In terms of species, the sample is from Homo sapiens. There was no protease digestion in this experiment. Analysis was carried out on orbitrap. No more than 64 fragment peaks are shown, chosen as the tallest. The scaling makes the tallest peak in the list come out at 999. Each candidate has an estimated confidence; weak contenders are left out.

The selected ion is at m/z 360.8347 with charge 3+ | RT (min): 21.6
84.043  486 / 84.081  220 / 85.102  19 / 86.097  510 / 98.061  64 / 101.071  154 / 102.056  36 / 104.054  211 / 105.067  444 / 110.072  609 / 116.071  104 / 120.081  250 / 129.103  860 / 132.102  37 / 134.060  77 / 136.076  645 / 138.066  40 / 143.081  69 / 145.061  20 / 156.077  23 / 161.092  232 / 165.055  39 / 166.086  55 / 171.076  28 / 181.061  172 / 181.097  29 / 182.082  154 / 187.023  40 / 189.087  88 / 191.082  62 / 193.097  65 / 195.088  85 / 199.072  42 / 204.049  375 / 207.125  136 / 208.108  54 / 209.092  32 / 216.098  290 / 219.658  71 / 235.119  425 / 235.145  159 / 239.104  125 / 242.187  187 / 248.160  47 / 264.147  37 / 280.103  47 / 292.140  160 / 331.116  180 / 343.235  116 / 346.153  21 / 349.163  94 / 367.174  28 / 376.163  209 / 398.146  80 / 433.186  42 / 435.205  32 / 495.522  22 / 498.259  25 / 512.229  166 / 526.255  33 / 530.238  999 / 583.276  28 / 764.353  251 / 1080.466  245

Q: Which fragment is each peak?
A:
101.07,imm. Q
110.07,imm. H
136.08,imm. Y
161.09,a2
171.08,b2-H2O
182.08,y1
189.09,b2
239.10,y2
292.14,HPG internal
349.16,PGHG internal
376.16,y3
433.19,y4
526.26,PHPGH internal
530.24,y5
583.28,PHPGHG internal
764.35,y7

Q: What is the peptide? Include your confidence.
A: TSQPHPGHGY
Probability: 99%
Competing matches: none in contention

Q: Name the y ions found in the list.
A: y1, y2, y3, y4, y5 and y7.

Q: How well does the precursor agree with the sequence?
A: Error +3.5 ppm vs. calculated m/z 360.8334.

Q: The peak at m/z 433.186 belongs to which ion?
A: The ion at m/z 433.186 is y4, corresponding to the last 4 residues (GHGY), charge 1+.